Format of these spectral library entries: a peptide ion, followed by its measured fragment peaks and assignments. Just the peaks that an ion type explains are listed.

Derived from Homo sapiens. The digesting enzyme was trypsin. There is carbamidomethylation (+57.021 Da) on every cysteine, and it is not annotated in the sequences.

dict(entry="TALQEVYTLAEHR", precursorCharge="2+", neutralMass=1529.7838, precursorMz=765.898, mass=[286.174, 312.174, 371.188, 396.226, 441.218, 512.255, 526.252, 543.272, 550.771, 625.337, 642.340, 708.389, 726.382, 787.383, 805.407, 889.451, 971.473, 988.511, 1099.558, 1117.557, 1227.599, 1245.621], height=[55, 200, 57, 51, 328, 387, 248, 439, 51, 264, 333, 106, 748, 50, 85, 999, 70, 643, 59, 814, 228, 613], assignment=["b3", "y2", "int LQE", "b4-H2O", "y3", "y4", "b5-NH3", "b5", "y9-NH3^2", "y5", "b6", "y6-H2O", "y6", "b7-H2O", "b7", "y7", "y8-NH3", "y8", "y9-H2O", "y9", "y10-H2O", "y10"])
Confidence: 99%